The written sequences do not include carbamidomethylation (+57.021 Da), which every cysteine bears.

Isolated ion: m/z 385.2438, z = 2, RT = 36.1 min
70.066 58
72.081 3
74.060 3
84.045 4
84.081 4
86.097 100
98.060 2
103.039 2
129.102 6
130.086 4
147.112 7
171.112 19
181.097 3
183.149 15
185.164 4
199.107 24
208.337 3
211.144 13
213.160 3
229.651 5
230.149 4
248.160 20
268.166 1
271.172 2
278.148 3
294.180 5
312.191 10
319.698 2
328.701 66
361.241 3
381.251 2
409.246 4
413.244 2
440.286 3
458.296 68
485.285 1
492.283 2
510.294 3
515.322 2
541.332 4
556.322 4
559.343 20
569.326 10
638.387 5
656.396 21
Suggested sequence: LPTPITK (0.99)
Modifications: none | Mass error: -1.9 ppm | Intensity explained: 92% | Source protein: YncI copper-binding domain-containing protein (RAM_00475, A0A9R0NQ68) | Position in protein: 94-100 | Organism: Amycolatopsis mediterranei | Order not shown by the fragments: none
Peak assignments: y1 147.112 | y2 248.160 | y3 361.241 | y4 458.296 | y4++ 229.651 | y5 559.343 | y6 656.396 | y6++ 328.701 | b2 211.144 | b3 312.191 | b4 409.246 | y1-H2O 129.102 | y1-NH3 130.086 | y2-H2O 230.149 | y4-H2O 440.286 | y5-H2O 541.332 | y5-H2O++ 271.172 | y6-H2O 638.387 | y6-H2O++ 319.698 | b3-H2O 294.180 | a2 183.149 | a4 381.251 | PT-CO internal 171.112 | PT-H2O internal 181.097 | PT internal 199.107 | PTPIT internal 510.294 | P immonium 70.066 | T immonium 74.060 | K-NH3 immonium 84.081 | L/I immonium 86.097

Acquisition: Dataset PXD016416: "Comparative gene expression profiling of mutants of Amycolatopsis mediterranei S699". organism=Amycolatopsis mediterranei S699. The sample: material: cells. Proteins were proteolysed with trypsin. Measurements were performed with Q Exactive as the instrument.